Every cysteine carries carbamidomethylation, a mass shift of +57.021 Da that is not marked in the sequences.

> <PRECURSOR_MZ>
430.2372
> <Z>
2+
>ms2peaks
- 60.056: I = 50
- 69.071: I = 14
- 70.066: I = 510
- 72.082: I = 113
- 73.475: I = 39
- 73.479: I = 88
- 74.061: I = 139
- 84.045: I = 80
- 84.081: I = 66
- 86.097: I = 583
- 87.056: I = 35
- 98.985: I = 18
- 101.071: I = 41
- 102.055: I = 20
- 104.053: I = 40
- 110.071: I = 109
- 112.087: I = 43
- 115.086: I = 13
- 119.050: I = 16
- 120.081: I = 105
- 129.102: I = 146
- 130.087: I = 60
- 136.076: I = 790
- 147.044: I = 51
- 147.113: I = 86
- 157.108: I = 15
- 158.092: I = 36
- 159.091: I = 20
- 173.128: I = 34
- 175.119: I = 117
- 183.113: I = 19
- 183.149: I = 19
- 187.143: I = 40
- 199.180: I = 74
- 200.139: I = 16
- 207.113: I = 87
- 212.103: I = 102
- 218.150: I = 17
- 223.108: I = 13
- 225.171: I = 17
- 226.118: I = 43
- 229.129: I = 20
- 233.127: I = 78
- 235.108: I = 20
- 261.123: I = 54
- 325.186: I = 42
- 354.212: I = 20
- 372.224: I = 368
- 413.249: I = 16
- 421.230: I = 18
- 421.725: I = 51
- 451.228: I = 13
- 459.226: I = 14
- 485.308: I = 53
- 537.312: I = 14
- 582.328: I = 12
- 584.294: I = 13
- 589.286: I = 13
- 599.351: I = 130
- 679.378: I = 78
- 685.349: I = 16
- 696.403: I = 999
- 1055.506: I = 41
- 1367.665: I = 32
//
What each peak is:
147.113 → y1
218.150 → y2
372.224 → y4
485.308 → y5
599.351 → y6
696.403 → y7
261.123 → b2
129.102 → y1-H2O
130.087 → y1-NH3
200.139 → y2-H2O
354.212 → y4-H2O
582.328 → y6-NH3
679.378 → y7-NH3
233.127 → a2
421.230 → prec-H2O²⁺
421.725 → prec-NH3²⁺
212.103 → int(PN)
226.118 → int(PGA)
325.186 → int(PNI)
70.066 → P immonium
84.081 → K-NH3 immonium
86.097 → L/I immonium
87.056 → N immonium
136.076 → Y immonium
Likeliest peptide: YPNIPGAK
How sure: 0.99
Molecular formula: C40H62N10O11; Theoretical neutral mass: 858.4600 Da; Error: -0.1 ppm; Explained intensity: 72%; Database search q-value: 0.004; Protein match: thioredoxin-disulfide reductase (NADPH) (NEMVEDRAFT_v1g188544, A7SDH7); Residues: 264-271; Organism: Nematostella vectensis; Neutral mass: 858.460 Da; Order not fixed by the main ion series: P5-G6

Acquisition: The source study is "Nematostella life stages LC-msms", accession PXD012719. Species sampled: Nematostella vectensis. The enzyme used for digestion was trypsin. Measured on Q Exactive. Fragments with a clear isotope pattern were recalculated as singly charged ions.